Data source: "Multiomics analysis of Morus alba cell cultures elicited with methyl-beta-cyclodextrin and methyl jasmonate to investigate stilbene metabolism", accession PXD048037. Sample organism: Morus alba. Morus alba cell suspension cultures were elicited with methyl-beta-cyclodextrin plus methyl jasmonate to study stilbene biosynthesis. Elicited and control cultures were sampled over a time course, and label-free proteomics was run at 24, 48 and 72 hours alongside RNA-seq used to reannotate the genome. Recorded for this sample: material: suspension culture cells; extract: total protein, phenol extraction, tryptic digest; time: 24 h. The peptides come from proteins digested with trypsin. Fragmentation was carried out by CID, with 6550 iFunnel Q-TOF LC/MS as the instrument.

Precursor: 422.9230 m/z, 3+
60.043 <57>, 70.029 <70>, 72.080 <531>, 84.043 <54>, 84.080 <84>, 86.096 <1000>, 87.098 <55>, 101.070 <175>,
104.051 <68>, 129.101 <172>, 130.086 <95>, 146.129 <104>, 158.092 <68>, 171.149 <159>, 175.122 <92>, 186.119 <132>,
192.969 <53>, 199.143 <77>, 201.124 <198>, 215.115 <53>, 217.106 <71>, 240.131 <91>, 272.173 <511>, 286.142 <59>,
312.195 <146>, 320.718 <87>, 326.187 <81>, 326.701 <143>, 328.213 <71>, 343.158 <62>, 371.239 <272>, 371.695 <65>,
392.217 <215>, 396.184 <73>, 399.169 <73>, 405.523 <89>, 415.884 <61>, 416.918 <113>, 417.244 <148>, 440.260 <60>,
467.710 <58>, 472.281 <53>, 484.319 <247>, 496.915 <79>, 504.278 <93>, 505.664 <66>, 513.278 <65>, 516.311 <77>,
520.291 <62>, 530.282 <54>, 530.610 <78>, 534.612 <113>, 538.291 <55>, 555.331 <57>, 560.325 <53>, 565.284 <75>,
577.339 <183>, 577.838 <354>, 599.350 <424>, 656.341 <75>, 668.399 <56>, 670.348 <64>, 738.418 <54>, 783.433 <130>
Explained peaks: 175.122 [y1] | 272.173 [y2] | 371.239 [y3] | 484.319 [y4] | 599.350 [y5] | 577.339 [y10++] | 555.331 [b5] | 668.399 [b6] | 783.433 [b7] | 392.217 [b7++] | 158.092 [y1-NH3] | 440.260 [y8-H2O++] | 504.278 [y9-H2O++] | 538.291 [b5-NH3] | 416.918 [parent-H2O+++] | 417.244 [parent-NH3+++] | 286.142 [int(GLD)] | 72.080 [immonium V] | 84.080 [immonium K-NH3] | 86.096 [immonium L/I] | 101.070 [immonium Q] | 87.098 [immonium L/I isotope]
Candidate: IKQQGLDIVPR
Reliability: confident
Other candidates: none found
Chemical formula: C56H99N17O16 | Calculated mass: 1265.7456 Da | Matched intensity: 55% | Bonds covered: 7 of 10 | Source protein: Sucrose synthase (L484_019552, W9S3U8) | Protein positions: 321-331 | Precursor neutral mass: 1265.747 Da